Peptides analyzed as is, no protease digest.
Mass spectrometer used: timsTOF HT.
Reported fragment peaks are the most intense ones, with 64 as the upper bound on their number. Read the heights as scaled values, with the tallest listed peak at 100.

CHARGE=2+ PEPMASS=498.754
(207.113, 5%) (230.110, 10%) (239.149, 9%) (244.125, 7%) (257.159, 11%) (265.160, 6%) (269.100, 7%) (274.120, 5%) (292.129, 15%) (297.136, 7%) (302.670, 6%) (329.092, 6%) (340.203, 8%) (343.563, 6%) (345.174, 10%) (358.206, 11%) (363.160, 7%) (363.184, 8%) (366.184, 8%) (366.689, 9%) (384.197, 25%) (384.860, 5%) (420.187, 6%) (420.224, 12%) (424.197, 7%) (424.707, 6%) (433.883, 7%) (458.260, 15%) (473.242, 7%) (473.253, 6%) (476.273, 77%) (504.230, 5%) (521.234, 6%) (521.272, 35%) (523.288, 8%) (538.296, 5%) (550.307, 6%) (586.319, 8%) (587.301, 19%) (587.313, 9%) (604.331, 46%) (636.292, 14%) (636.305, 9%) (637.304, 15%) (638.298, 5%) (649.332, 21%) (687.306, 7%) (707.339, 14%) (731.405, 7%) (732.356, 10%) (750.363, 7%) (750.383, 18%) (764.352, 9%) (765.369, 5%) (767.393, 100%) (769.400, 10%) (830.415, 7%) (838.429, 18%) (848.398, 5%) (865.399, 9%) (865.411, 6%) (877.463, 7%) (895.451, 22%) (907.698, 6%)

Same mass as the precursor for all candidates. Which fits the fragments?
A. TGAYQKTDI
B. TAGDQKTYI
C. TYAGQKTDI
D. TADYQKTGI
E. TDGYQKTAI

The answer is A, TGAYQKTDI. Compare the matched b and y ions: 12 for A, 5 for B, 8 for C, 3 for D and 2 for E.

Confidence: secure
Ion assignments:
ion	m/z
y6	767.39
y4	476.27
y5	604.33
internal YQKT	521.27
y6²⁺	384.20
y8	895.45
b6	649.33
y5-NH3	587.30
b7	750.38
y7	838.43
y4-H2O	458.26
internal YQ	292.13
internal YQK	420.22
internal QK	257.16
internal QKT	358.21
b7-H2O	732.36
internal KTD	345.17
b3	230.11
b7-H2O²⁺	366.69
y5-H2O	586.32
b8-H2O²⁺	424.20
y6-NH3	750.36
b5	521.23
internal GAYQ	420.19
b8	865.41
y5²⁺	302.67